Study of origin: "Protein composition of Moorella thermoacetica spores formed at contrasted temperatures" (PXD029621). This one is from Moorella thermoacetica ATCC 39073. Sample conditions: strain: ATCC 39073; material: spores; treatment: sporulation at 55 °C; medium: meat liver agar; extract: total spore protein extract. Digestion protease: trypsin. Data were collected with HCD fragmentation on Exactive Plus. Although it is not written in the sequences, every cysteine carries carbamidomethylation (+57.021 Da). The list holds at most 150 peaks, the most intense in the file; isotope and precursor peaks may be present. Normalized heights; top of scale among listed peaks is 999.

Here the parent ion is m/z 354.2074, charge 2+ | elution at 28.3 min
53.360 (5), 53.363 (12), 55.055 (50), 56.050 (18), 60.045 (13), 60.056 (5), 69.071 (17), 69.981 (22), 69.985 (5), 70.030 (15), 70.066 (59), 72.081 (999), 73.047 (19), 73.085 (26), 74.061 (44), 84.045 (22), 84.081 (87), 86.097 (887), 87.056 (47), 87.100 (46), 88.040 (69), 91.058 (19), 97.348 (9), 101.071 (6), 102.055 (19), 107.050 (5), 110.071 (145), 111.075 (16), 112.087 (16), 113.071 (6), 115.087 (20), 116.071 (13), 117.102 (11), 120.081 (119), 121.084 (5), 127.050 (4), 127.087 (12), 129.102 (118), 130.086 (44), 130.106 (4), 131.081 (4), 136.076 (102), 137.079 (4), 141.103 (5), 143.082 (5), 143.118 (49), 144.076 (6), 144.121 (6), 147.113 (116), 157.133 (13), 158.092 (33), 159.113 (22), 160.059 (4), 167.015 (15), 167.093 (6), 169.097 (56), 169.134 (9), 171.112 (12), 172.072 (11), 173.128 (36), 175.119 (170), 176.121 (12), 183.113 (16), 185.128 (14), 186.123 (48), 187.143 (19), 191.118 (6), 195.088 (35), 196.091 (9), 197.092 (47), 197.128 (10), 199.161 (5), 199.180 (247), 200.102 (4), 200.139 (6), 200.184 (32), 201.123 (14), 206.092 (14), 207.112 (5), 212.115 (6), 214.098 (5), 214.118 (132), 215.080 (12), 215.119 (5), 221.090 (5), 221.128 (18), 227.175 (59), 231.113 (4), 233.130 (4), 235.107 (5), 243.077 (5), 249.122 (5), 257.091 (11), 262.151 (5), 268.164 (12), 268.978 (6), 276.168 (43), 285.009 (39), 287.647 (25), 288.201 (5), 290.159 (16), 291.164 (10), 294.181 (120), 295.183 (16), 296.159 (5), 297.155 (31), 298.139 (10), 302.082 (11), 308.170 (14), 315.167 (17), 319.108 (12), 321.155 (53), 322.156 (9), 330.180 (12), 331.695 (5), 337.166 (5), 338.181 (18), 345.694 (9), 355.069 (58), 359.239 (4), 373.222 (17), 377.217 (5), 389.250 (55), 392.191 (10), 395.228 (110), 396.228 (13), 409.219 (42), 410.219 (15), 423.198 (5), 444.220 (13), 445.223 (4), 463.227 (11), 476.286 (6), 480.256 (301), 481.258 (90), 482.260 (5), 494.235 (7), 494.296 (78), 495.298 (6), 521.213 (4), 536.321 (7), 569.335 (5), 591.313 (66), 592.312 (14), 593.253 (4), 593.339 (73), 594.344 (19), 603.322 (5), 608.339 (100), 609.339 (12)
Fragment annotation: 72.081 = immonium V, 86.097 = immonium L/I, 214.118 = int VGG, 294.181 = y2, 120.081 = immonium F, 129.102 = y1-H2O, 147.113 = y1, 84.081 = immonium K-NH3, 87.100 = immonium L/I M+1, 130.086 = y1-NH3, 276.168 = y2-H2O, 173.128 = a2, 73.085 = immonium V M+1, 183.113 = b2-H2O, 295.183 = y2 M+1, 201.123 = b2, 60.045 = immonium S, 345.694 = precursor-NH3++, 121.084 = immonium F M+1, 130.106 = y1-H2O M+1
Putative peptide: LSVGGFK
Estimated confidence: 65%
Lower-ranked matches: another sequence or form (confidence 35%)
Precursor neutral mass: 706.400 Da